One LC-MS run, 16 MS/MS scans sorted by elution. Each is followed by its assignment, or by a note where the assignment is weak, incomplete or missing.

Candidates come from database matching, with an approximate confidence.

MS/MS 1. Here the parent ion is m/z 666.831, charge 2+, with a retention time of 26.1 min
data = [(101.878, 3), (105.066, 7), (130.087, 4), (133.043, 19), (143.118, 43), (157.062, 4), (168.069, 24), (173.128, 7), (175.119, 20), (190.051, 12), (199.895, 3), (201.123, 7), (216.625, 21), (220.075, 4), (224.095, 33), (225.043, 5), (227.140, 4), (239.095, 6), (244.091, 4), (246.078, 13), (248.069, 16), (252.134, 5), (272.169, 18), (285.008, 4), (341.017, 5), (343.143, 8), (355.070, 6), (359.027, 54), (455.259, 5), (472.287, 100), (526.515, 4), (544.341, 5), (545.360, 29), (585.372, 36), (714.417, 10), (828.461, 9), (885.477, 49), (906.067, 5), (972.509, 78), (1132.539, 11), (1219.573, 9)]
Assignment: ISC[Carbamidomethyl]SGNQ[Deamidated]LPTVR (good)
Protein's organism: Mus musculus
Identified fragments: 133.043 (C(cam) immonium), 173.128 (a2), 175.119 (y1), 201.123 (b2), 220.075 (internal SC[Carbamidomethyl]-CO), 244.091 (internal NQ[Deamidated]), 248.069 (internal SC[Carbamidomethyl]), 343.143 (b3-H2O), 455.259 (y4-NH3), 472.287 (y4), 585.372 (y5), 714.417 (y6), 828.461 (y7), 885.477 (y8), 972.509 (y9), 1132.539 (y10), 1219.573 (y11)

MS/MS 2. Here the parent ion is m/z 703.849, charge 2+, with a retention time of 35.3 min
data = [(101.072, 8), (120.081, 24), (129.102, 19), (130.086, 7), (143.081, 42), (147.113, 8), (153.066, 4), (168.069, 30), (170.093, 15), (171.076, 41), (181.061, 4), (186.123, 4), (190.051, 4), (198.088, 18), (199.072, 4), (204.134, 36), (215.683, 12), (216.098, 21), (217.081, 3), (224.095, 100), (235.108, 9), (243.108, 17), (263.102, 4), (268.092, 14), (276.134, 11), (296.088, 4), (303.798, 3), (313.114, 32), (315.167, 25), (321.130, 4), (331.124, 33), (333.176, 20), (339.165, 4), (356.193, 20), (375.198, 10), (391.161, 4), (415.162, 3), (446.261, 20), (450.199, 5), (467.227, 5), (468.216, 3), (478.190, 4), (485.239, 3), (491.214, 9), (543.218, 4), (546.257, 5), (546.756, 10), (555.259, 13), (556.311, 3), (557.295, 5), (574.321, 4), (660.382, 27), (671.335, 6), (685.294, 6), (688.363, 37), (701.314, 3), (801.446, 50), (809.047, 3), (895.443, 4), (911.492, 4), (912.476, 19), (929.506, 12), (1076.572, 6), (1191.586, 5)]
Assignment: [Carbamidomethyl]-GTDFQLNQLEGK (fair)
Identified fragments: 101.072 (Q immonium), 120.081 (F immonium), 129.102 (y1-H2O), 130.086 (y1-NH3), 147.113 (y1), 186.123 (y2-H2O), 198.088 (b2-H2O), 199.072 (internal TD-H2O), 204.134 (y2), 216.098 (b2), 217.081 (internal TD), 235.108 (internal DF-CO), 243.108 (internal NQ), 263.102 (internal DF), 276.134 (internal FQ), 313.114 (b3-H2O), 315.167 (y3-H2O), 331.124 (b3), 333.176 (y3), 356.193 (internal QLN), 391.161 (internal DFQ), 446.261 (y4), 450.199 (a4), 478.190 (b4), 556.311 (y5-H2O), 557.295 (y5-NH3), 574.321 (y5), 671.335 (y6-NH3), 688.363 (y6), 801.446 (y7), 911.492 (y8-H2O), 912.476 (y8-NH3), 929.506 (y8), 1076.572 (y9)

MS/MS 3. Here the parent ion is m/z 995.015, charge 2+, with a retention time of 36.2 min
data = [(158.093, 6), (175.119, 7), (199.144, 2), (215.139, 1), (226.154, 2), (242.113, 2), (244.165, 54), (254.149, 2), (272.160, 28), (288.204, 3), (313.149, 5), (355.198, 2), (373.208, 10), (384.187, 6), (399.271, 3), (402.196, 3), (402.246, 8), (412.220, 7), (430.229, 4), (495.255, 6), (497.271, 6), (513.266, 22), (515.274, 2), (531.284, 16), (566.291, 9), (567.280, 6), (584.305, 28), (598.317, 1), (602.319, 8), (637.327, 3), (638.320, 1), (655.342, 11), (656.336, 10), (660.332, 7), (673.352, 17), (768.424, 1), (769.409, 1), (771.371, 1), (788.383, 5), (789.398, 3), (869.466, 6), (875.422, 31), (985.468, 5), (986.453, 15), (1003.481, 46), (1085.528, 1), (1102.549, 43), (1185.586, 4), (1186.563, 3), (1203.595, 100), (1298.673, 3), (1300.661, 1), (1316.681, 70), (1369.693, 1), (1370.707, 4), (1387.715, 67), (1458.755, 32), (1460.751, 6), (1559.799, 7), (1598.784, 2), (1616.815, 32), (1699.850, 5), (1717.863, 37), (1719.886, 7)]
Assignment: no confident match

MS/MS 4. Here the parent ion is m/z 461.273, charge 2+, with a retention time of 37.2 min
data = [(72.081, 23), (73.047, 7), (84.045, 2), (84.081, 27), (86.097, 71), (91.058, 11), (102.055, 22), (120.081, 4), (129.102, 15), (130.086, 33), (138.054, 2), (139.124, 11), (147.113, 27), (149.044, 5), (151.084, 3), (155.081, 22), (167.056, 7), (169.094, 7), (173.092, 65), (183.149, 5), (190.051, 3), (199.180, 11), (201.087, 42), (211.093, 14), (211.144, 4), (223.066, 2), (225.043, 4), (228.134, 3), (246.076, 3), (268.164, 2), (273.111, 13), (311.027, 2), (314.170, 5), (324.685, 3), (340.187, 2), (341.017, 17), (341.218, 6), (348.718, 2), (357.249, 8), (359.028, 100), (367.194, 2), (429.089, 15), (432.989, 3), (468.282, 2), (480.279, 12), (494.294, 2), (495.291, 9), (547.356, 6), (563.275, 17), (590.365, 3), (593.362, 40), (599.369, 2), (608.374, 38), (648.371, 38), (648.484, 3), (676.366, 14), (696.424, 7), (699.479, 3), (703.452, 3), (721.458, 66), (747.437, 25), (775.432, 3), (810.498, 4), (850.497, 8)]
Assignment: unidentified

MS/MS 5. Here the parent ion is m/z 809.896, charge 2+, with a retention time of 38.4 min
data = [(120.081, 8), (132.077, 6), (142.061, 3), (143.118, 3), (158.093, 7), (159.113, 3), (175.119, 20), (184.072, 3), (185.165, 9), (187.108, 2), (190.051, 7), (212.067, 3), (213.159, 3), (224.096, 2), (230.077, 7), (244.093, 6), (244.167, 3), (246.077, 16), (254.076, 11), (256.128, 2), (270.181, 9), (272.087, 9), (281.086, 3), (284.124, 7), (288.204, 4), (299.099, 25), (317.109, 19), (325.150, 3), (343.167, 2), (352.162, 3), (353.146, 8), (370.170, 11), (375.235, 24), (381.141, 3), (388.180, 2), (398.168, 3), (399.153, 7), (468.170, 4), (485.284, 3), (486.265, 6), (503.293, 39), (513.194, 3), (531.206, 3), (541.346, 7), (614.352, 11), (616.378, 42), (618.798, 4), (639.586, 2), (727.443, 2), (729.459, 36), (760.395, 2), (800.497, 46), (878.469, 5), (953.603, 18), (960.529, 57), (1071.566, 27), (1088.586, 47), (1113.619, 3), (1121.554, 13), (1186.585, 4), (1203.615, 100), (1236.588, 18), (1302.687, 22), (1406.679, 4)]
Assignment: [Carbamidomethyl]-GDSVDQC[Carbamidomethyl]ALIQSIR (tentative) / GD[Carbamidomethyl]SVDQC[Carbamidomethyl]ALIQSIR (speculative)
Identified fragments for the leading candidate: 158.093 (y1-NH3), 159.113 (internal SV-CO), 175.119 (y1), 187.108 (internal SV), 212.067 (b2-H2O), 230.077 (b2), 244.093 (internal DQ), 288.204 (y2), 299.099 (b3-H2O), 317.109 (b3), 375.235 (y3), 398.168 (b4-H2O), 485.284 (y4-H2O), 486.265 (y4-NH3), 503.293 (y4), 513.194 (b5-H2O), 531.206 (b5), 616.378 (y5), 729.459 (y6), 800.497 (y7), 960.529 (y8), 1071.566 (y9-NH3), 1088.586 (y9), 1186.585 (y10-NH3), 1203.615 (y10), 1302.687 (y11)

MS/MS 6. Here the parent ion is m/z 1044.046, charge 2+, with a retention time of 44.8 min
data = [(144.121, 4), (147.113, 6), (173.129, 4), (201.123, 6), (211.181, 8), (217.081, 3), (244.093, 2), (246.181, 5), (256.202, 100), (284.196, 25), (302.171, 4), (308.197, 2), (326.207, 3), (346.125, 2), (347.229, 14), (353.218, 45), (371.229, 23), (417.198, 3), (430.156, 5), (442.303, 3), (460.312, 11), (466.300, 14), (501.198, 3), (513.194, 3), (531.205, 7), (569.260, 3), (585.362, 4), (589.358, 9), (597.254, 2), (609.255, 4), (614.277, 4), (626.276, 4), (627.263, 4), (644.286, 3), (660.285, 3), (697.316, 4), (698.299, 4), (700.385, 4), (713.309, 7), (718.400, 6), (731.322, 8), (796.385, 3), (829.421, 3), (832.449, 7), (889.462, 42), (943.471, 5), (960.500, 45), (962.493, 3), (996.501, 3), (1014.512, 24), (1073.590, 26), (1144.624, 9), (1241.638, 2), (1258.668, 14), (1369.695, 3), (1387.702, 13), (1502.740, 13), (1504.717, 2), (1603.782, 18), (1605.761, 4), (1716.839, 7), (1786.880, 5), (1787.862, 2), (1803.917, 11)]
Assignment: [Carbamidomethyl]-LISLTDENALAGNEELTVK (fair)
Identified fragments: 147.113 (y1), 173.129 (internal IS-CO), 201.123 (internal IS), 217.081 (internal TD), 244.093 (internal EN), 246.181 (y2), 256.202 (a2), 284.196 (b2), 302.171 (internal SLT), 346.125 (internal TDE), 347.229 (y3), 353.218 (b3-H2O), 371.229 (b3), 417.198 (internal SLTD), 430.156 (internal DENA), 442.303 (y4-H2O), 460.312 (y4), 466.300 (b4-H2O), 585.362 (b5), 589.358 (y5), 700.385 (b6), 718.400 (y6), 829.421 (b7), 832.449 (y7), 889.462 (y8), 943.471 (b8), 960.500 (y9), 996.501 (b9-H2O), 1014.512 (b9), 1073.590 (y10), 1144.624 (y11), 1241.638 (y12-NH3), 1258.668 (y12), 1369.695 (b13), 1387.702 (y13), 1502.740 (y14), 1603.782 (y15), 1786.880 (y17-NH3), 1803.917 (y17)

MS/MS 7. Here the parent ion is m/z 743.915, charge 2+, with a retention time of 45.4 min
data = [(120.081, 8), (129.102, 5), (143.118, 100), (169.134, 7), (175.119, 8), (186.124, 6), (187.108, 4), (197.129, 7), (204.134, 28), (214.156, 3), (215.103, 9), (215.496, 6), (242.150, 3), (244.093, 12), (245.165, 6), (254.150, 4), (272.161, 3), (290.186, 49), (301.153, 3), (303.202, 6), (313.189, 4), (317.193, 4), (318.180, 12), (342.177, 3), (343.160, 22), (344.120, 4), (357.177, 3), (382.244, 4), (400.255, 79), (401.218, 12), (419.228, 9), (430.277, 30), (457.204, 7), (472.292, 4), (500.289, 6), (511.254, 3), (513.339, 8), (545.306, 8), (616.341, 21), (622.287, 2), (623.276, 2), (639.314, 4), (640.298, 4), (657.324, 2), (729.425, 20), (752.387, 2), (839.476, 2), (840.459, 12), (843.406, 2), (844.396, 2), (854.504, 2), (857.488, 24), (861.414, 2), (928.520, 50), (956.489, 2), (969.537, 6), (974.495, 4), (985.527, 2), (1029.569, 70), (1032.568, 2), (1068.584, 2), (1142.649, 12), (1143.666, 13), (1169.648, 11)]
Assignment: [Carbamidomethyl]-IFTVDNNLLPVGK (fair)
Identified fragments: 120.081 (F immonium), 129.102 (y1-H2O), 143.118 (a1), 169.134 (internal PV-CO), 186.124 (y2-H2O), 187.108 (y2-NH3), 197.129 (internal PV), 204.134 (y2), 215.103 (internal VD), 254.150 (internal PVG), 290.186 (a2), 303.202 (y3), 318.180 (b2), 342.177 (internal NNL), 344.120 (internal DNN), 382.244 (y4-H2O), 400.255 (y4), 401.218 (b3-H2O), 419.228 (b3), 457.204 (internal DNNL), 500.289 (b4-H2O), 513.339 (y5), 843.406 (b7-H2O), 854.504 (y8), 861.414 (b7), 956.489 (b8-H2O), 969.537 (y9), 974.495 (b8), 1169.648 (y11)

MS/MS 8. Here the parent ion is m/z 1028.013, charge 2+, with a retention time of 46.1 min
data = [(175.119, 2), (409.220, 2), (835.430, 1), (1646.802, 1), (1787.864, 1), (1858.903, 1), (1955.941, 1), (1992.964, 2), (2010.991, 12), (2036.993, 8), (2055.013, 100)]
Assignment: VPAPTNLQFTEVTPESFR, carrying a sodium ion in place of a proton (+21.982 Da) at an undetermined site (tentative)
Identified fragments: 175.119 (y1), 409.220 (y3), 835.430 (y7), 1646.802 (b15), 1787.864 (y15), 1858.903 (y16), 1955.941 (y17), 2055.013 (precursor)

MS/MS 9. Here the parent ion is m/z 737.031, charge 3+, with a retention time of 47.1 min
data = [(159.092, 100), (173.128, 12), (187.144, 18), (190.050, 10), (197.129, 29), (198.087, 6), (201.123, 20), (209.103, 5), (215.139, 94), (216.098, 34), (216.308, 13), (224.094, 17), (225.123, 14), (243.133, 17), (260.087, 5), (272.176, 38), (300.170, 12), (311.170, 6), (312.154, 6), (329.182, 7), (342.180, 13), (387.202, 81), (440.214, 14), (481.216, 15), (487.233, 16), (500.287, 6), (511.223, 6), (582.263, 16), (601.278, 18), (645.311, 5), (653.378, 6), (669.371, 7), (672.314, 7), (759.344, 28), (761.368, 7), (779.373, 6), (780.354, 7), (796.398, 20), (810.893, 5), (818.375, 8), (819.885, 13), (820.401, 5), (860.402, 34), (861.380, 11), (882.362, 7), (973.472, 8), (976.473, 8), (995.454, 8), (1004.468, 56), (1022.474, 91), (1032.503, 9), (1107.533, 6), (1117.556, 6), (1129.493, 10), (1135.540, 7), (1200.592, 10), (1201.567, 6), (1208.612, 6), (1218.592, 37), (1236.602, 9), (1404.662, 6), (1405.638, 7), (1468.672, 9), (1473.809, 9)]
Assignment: EISQLGISGDITLTSANHAM[Oxidation]I with a sodium ion in place of a proton (+21.982 Da) (unlocalised) (fair) / EISQLGISGDITLTSANH[Oxidation]AMI + a sodium ion in place of a proton (+21.982 Da) (site open) (speculative)
Protein's organism: Mus musculus
Identified fragments for the leading candidate: 173.128 (internal IS-CO), 198.087 (internal SQ-H2O), 201.123 (internal IS), 209.103 (internal HA), 215.139 (a2), 216.098 (internal SQ), 225.123 (b2-H2O), 243.133 (b2), 311.170 (internal ISQ-H2O), 312.154 (b3-H2O), 329.182 (internal ISQ), 440.214 (b4-H2O), 487.233 (y4), 601.278 (y5), 672.314 (y6), 759.344 (y7), 796.398 (y8-CH4SO), 810.893 (y16-H2O^2), 819.885 (y16^2), 860.402 (y8), 973.472 (y9), 1004.468 (b10-H2O), 1022.474 (b10), 1117.556 (b11-H2O), 1135.540 (b11), 1208.612 (a12), 1218.592 (b12-H2O), 1236.602 (b12), 1404.662 (y14-CH4SO), 1468.672 (y14)

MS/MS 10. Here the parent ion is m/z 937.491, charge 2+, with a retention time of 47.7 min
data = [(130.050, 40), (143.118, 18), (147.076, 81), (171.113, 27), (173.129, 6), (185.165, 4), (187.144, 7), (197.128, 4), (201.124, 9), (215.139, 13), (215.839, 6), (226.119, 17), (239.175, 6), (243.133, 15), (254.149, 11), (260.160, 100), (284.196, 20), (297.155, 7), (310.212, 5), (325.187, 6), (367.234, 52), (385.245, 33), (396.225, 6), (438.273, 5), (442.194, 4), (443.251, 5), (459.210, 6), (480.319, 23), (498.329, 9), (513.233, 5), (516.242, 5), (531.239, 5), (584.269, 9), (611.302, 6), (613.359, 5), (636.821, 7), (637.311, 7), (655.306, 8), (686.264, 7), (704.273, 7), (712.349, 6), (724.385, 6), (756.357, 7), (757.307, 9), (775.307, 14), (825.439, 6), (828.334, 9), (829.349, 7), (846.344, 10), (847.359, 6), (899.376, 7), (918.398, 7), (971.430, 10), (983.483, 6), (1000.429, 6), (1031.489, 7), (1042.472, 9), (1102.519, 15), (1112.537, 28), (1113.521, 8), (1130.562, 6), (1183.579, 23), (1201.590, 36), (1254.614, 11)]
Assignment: AVLTIDETGTEAAAATVLQ (firm)
Peptide ends: one end was not made by the enzyme
Identified fragments: 130.050 (y1-NH3), 143.118 (a2), 147.076 (y1), 171.113 (b2), 173.129 (internal TV-CO), 187.144 (internal LT-CO), 197.128 (internal LT-H2O), 201.124 (internal TV), 215.139 (internal LT), 243.133 (y2-NH3), 260.160 (y2), 284.196 (b3), 367.234 (b4-H2O), 385.245 (b4), 443.251 (y4-NH3), 459.210 (internal TIDE), 480.319 (b5-H2O), 498.329 (b5), 613.359 (b6), 724.385 (b7-H2O), 825.439 (b8-H2O), 1112.537 (b11-H2O), 1130.562 (b11), 1183.579 (b12-H2O), 1201.590 (b12), 1254.614 (b13-H2O)

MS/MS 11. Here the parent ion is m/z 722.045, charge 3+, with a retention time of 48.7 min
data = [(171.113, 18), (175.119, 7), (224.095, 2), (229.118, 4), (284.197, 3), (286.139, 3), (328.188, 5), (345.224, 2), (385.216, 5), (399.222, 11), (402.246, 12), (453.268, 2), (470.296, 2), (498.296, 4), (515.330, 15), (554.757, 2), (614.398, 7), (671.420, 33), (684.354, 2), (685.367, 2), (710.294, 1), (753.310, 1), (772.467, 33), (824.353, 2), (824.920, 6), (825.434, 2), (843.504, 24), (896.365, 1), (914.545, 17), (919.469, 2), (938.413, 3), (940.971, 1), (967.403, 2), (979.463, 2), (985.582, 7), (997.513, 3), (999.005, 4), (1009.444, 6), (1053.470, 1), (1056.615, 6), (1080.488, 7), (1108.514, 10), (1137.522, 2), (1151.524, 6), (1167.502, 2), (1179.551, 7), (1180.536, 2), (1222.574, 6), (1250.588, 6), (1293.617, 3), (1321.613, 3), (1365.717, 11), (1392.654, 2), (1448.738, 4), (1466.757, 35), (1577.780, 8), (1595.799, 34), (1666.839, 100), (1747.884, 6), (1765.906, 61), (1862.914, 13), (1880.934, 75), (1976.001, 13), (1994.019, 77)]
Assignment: AVLDVAETGTEAAAATGVIGGIR and a sodium ion in place of a proton (+21.982 Da), position not fixed by the fragments (good)
Protein's organism: Mus musculus
Identified fragments: 171.113 (b2), 175.119 (y1), 229.118 (internal LD), 284.197 (b3), 286.139 (internal DVA), 328.188 (internal VLD), 345.224 (y3), 385.216 (y4-NH3), 399.222 (b4), 402.246 (y4), 470.296 (a5), 498.296 (b5), 515.330 (y5), 614.398 (y6), 671.420 (y7), 772.467 (y8), 824.920 (y18-H2O^2), 843.504 (y9), 914.545 (y10), 940.971 (y20^2), 985.582 (y11), 997.513 (y21^2), 1056.615 (y12), 1108.514 (b11), 1179.551 (b12), 1250.588 (b13), 1321.613 (b14), 1365.717 (y15), 1392.654 (b15), 1448.738 (y16-H2O), 1466.757 (y16), 1577.780 (y17-H2O), 1595.799 (y17), 1666.839 (y18), 1747.884 (y19-H2O), 1765.906 (y19), 1862.914 (y20-H2O), 1880.934 (y20), 1976.001 (y21-H2O), 1994.019 (y21)

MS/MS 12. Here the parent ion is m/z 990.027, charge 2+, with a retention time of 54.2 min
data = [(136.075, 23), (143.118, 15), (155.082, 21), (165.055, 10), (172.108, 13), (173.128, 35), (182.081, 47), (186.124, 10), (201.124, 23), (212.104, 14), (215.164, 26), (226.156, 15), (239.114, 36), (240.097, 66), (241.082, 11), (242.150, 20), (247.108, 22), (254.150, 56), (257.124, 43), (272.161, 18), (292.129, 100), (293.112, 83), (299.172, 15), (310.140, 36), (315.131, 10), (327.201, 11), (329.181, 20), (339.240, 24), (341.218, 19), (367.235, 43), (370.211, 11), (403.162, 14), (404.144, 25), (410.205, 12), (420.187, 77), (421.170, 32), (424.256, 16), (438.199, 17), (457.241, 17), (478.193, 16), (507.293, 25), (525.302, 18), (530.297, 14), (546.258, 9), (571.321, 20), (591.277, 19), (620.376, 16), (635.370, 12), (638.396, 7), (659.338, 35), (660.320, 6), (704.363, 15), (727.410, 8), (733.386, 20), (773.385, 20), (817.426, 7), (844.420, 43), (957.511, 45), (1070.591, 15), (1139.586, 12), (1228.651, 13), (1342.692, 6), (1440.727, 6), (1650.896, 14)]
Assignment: GLTPGVIYEGQLISIQQY (good)
Protein's organism: Mus musculus
Peptide ends: one end was not made by the enzyme
Identified fragments: 136.075 (Y immonium), 143.118 (a2), 182.081 (y1), 254.150 (b3-H2O), 272.161 (b3), 292.129 (y2-H2O), 293.112 (y2-NH3), 299.172 (internal GQL), 310.140 (y2), 315.131 (internal EGQ), 329.181 (internal SIQ), 367.235 (internal PGVI), 370.211 (internal IQQ), 420.187 (y3-H2O), 421.170 (y3-NH3), 438.199 (y3), 457.241 (internal SIQQ), 478.193 (internal YEGQ), 507.293 (b6-H2O), 525.302 (b6), 530.297 (internal PGVIY), 620.376 (b7-H2O), 659.338 (internal PGVIYE), 733.386 (y6-H2O), 1228.651 (b12)

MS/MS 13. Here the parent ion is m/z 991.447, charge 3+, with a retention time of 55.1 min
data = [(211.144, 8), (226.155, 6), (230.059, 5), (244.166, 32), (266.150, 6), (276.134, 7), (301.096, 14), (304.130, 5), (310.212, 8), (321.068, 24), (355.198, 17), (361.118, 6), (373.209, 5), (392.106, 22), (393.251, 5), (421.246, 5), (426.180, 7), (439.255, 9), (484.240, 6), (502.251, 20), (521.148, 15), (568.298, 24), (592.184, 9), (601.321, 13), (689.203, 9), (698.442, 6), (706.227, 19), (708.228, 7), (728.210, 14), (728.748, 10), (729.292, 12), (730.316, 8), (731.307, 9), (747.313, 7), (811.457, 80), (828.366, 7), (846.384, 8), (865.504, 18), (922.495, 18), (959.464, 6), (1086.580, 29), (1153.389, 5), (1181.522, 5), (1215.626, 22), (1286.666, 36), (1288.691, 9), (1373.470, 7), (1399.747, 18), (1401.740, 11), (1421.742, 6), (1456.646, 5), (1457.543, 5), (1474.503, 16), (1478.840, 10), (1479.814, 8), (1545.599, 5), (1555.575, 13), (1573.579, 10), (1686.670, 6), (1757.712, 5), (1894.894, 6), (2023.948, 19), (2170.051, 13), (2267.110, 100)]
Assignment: none found

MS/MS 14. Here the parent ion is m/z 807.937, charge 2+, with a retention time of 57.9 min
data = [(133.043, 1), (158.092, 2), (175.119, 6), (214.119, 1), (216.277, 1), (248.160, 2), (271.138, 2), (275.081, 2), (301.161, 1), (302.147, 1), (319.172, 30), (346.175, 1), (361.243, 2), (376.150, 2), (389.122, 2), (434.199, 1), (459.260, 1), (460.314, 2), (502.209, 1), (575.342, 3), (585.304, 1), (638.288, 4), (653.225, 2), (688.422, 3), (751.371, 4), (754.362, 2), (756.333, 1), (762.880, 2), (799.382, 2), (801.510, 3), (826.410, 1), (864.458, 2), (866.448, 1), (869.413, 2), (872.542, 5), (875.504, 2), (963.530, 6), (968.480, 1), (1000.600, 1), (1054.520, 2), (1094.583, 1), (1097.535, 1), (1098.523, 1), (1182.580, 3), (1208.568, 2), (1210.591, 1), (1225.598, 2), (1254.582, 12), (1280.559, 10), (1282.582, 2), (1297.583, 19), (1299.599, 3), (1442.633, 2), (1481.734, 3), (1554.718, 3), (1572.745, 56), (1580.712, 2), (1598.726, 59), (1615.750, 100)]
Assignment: [Carbamyl]-GIGTNEQAIIDVLTK (tentative)
Identified fragments: 214.119 (b2), 248.160 (y2), 271.138 (b3), 361.243 (y3), 460.314 (y4), 575.342 (y5), 688.422 (y6), 801.510 (y7), 872.542 (y8), 1000.600 (y9)

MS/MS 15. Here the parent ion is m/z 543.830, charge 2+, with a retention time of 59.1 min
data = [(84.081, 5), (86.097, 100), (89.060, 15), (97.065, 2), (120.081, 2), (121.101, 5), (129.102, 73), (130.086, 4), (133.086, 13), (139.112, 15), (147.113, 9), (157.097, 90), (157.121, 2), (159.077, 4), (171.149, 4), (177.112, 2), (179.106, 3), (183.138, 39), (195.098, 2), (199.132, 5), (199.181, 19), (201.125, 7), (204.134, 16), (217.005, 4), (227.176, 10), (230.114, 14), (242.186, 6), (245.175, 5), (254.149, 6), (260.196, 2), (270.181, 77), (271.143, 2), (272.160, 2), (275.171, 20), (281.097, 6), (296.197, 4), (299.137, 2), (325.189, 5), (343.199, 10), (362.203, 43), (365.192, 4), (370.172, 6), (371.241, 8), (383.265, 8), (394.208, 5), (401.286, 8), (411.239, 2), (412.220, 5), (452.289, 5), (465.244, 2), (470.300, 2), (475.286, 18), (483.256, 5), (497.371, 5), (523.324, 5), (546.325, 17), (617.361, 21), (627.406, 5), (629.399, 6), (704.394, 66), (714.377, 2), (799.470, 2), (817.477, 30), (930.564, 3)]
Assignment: [Carbamyl]-LLLSAALSAGK (good)
Protein's organism: Mus musculus
Identified fragments: 84.081 (K-NH3 immonium), 86.097 (L/I immonium), 129.102 (a1), 130.086 (y1-NH3), 147.113 (y1), 157.097 (b1), 159.077 (internal SA), 199.181 (internal LL-CO), 201.125 (internal LS), 204.134 (y2), 227.176 (internal LL), 230.114 (internal SAA), 242.186 (a2), 254.149 (internal LSA-H2O), 270.181 (b2), 272.160 (internal LSA), 275.171 (y3), 343.199 (internal LSAA), 362.203 (y4), 383.265 (b3), 452.289 (b4-H2O), 470.300 (b4), 475.286 (y5), 523.324 (b5-H2O), 546.325 (y6), 617.361 (y7), 704.394 (y8), 799.470 (y9-H2O), 817.477 (y9), 930.564 (y10)

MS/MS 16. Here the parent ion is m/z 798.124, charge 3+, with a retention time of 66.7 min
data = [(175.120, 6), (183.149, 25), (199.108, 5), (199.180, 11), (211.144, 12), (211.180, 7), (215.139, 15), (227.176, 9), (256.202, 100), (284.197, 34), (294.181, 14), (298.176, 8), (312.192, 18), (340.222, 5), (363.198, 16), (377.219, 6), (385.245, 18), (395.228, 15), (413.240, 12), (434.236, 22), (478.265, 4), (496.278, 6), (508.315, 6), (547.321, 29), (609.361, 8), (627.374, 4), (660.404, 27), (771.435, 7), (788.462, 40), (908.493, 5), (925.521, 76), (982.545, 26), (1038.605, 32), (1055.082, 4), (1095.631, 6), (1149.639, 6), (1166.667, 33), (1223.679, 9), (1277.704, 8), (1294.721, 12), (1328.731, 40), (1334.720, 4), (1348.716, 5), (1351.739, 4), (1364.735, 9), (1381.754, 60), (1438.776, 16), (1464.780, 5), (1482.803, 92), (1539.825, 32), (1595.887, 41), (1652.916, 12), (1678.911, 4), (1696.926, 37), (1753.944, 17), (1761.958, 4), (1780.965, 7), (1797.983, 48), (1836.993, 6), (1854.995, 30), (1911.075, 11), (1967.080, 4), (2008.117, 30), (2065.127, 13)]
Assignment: [Carbamidomethyl]-LLTPITTLTSQQIHQILASTR (tentative)
Identified fragments: 175.120 (y1), 183.149 (internal PI-CO), 199.108 (internal TP), 199.180 (internal IL-CO), 211.144 (internal PI), 215.139 (internal LT), 227.176 (internal IL), 256.202 (a2), 284.197 (b2), 294.181 (internal LTP-H2O), 312.192 (internal LTP), 363.198 (y3), 385.245 (b3), 413.240 (internal TPIT), 434.236 (y4), 547.321 (y5), 627.374 (internal PITTLT), 660.404 (y6), 771.435 (y7-NH3), 788.462 (y7), 908.493 (y8-NH3), 925.521 (y8), 1038.605 (y9), 1055.082 (y19^2), 1149.639 (y10-NH3), 1166.667 (y10), 1277.704 (y11-NH3), 1294.721 (y11), 1364.735 (y12-NH3), 1381.754 (y12), 1464.780 (y13-H2O), 1482.803 (y13), 1595.887 (y14), 1678.911 (y15-H2O), 1696.926 (y15), 1780.965 (y16-NH3), 1797.983 (y16), 1911.075 (y17), 2008.117 (y18)

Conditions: Organism: Mus musculus. The study asks whether intra-articular senolytic treatment (UBX0101, a p53/MDM2 interaction inhibitor) changes oxidative post-translational modifications (advanced glycation and lipoxidation end products) and protein abundance in knee joint cartilage of young and aged mice with surgically induced osteoarthritis. Young (10 week) and aged (19 month) male mice received anterior cruciate ligament transection and then vehicle or UBX0101 injections, and cartilage proteins were analysed by label-free proteomics. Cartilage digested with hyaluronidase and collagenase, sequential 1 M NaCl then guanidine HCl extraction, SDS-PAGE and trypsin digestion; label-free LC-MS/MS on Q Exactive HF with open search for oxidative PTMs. Conditions of this sample: strain: C57BL/6; material: knee joint cartilage; health: osteoarthritis (anterior cruciate ligament transection). Enzymatic digestion was performed using trypsin. The instrument was Q Exactive HF.